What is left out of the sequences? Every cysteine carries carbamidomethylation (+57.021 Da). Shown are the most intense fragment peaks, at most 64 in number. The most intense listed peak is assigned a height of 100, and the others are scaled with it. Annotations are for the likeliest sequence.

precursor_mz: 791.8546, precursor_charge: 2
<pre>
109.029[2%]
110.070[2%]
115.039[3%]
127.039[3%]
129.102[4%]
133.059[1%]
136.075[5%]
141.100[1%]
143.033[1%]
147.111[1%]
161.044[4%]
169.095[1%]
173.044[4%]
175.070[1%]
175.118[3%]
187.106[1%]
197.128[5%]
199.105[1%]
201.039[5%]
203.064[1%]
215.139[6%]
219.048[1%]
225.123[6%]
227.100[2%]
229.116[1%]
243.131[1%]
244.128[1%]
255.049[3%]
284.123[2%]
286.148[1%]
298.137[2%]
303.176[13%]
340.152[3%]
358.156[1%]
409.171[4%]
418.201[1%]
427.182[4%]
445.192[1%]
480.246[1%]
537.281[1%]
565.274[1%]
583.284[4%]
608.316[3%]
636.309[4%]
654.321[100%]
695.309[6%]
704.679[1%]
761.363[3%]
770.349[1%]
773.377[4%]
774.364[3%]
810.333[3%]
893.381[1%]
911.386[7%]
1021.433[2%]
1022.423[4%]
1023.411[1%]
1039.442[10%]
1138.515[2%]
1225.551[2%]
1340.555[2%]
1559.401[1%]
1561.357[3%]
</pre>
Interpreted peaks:
136.08 → Imm-Y
169.10 → internal SV-H2O
175.07 → internal DS-CO
175.12 → y1
187.11 → internal SV
203.06 → internal DS
215.14 → a2
225.12 → b2-H2O
229.12 → internal LD
243.13 → b2
286.15 → y2-NH3
303.18 → y2
340.15 → b3-H2O
358.16 → b3
418.20 → y3
427.18 → b4-H2O
445.19 → b4
654.32 → b6-H2O
695.31 → y5
773.38 → b7
810.33 → y6
893.38 → y7-H2O
911.39 → y7
1021.43 → y8-H2O
1022.42 → y8-NH3
1039.44 → y8
1138.52 → y9
1225.55 → y10
1340.56 → y11
Call: ELDSVQTDNYDQR - confident
Modified residues: none | Molecular formula: C64H99N19O28 | Theoretical neutral mass: 1581.6907 Da | Mass error: +2.5 ppm | Intensity explained: 70% | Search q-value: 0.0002

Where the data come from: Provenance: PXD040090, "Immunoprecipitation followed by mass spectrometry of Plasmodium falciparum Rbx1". Derived from Plasmodium falciparum 3D7. Sample conditions: treatment: Myc-Trap immunoprecipitation; extract: anti-Myc immunoprecipitate eluate. The digesting enzyme was trypsin. The fragmentation method was HCD, and the measurements were made on Q Exactive HF.